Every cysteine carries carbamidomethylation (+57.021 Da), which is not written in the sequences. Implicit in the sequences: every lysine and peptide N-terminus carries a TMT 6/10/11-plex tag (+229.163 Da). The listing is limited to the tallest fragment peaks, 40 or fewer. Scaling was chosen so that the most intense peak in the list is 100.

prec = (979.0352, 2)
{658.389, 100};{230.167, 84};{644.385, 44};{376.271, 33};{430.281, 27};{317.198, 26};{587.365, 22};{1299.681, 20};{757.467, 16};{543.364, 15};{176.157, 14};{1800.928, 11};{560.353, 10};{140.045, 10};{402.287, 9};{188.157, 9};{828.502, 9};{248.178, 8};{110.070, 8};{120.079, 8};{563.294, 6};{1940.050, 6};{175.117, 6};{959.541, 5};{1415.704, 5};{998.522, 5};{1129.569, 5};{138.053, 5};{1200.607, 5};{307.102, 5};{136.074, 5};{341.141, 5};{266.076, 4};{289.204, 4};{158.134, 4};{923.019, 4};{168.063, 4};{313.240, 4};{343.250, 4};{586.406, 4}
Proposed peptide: SLLDPENMALGPNK
Est. probability: 99%
PTMs: only the fixed ones
Calculated mass: 1956.0756 Da
Mass error: -10.1 ppm
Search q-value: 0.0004
Species: Nematostella vectensis
Residues the ladder does not order: P5-N7, P12-N13
Fragment ions:
376.271,y1
587.365,y3
644.385,y4
757.467,y5
828.502,y6
959.541,y7
1299.681,y10
317.198,b1
430.281,b2
543.364,b3
658.389,b4
998.522,b7
1129.569,b8
1200.607,b9
289.204,a1
402.287,a2
341.141,PEN internal
230.167,whole tag

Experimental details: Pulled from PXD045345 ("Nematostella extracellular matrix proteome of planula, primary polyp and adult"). Organism: Nematostella vectensis. Conditions of this sample: material: decellularized mesoglea (extracellular matrix). Proteolysis: trypsin. What were the spectra measured on? Q Exactive.